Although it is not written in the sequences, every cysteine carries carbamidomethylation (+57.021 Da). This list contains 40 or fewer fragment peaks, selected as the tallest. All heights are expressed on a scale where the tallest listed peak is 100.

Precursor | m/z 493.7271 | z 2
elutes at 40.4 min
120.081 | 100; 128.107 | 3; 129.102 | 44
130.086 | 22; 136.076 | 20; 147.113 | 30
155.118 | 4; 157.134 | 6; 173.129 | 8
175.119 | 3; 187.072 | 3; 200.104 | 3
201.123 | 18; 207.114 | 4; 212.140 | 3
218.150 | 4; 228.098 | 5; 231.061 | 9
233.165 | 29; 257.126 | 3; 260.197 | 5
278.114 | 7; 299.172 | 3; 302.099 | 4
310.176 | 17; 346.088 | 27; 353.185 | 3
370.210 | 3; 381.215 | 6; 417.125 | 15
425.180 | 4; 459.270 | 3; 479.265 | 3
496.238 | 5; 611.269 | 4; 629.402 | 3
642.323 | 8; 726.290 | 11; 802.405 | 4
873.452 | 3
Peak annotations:
147.113: y1 +K
310.176: y2 +Y
381.215: y3 +A
496.238: y4 +D
611.269: y5 +D
726.290: y6 +D
129.102: y1-18
130.086: y1-17
233.165: a2
187.072: int DA
231.061: int DD
302.099: int DDA
346.088: int DDD
417.125: int DDDA
120.081: immonium F
136.076: immonium Y
Potential peptides: {"FIDDDAYK": "confident"}
PTMs: none | Molecular formula: C45H63N9O16 | Monoisotopic mass: 985.4393 Da | Precursor mass error: +0.4 ppm | Share of listed intensity explained: 75% | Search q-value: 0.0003 | Organism: Treponema denticola | Observed mass: 985.440 Da

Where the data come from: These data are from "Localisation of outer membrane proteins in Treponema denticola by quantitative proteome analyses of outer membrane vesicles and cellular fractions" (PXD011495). This sample is of Treponema denticola ATCC 35405 origin. Sample conditions: strain: ATCC 35405. Protease: trypsin. Instrument = Q Exactive; fragmentation = HCD.